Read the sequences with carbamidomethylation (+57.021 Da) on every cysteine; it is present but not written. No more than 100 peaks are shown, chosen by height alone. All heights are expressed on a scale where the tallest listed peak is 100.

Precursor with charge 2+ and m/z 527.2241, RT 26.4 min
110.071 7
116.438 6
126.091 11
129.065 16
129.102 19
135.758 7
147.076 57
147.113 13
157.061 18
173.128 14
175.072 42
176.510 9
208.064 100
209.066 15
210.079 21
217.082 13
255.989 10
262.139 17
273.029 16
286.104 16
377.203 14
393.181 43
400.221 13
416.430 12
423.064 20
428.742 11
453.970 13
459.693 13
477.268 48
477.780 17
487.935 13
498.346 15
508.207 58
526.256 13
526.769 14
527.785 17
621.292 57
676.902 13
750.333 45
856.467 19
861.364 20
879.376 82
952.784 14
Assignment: SSEELDMDK
Conf.: confident, 99%
Alternative assignments: nothing close
Calculated monoisotopic mass: 1052.4332 Da
Intensity explained: 49%
Taxon: Homo sapiens
Residues the ladder does not order: none
Fragment ions: 129.102 y1-H2O, 147.076 a2, 147.113 y1, 157.061 b2-H2O, 175.072 b2, 217.082 internal-SE, 262.139 y2, 286.104 b3-H2O, 393.181 y3, 508.207 y4, 621.292 y5, 750.333 y6, 861.364 y7-H2O, 879.376 y7

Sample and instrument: The sample originates from Homo sapiens. Digestion of the proteins employed trypsin. These are HCD spectra.